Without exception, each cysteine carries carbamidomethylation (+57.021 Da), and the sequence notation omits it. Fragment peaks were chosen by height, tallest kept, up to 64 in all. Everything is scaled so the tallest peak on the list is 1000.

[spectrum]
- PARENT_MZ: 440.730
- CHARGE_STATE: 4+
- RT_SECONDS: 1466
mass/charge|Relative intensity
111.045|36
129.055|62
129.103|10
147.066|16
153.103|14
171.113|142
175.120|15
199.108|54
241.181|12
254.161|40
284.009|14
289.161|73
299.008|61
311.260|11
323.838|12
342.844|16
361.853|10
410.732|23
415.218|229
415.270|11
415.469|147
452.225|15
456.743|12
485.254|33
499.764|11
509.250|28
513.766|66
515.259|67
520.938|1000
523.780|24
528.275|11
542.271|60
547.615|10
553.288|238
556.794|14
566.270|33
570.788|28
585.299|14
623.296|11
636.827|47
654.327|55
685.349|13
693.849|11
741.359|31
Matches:
1. TPPRPQGQRPEPENR with an M+1 precursor	0.90
Modifications: none; Chemical formula: C73H119N27O24; Explained intensity: 74%; Backbone bonds with an ion: 7 of 14; Observed mass: 1758.891 Da (M+1 peak)
Ion assignments:
171.113,a2
175.120,y1
199.108,b2
254.161,PR internal
289.161,y2
415.218,y14++++
415.469,y14++++ 13C
515.259,y4
520.938,y13+++
553.288,y14+++
654.327,y11++
741.359,y6

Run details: The material is from Homo sapiens. The proteins underwent trypsin digestion. The experiment used HCD for fragmentation.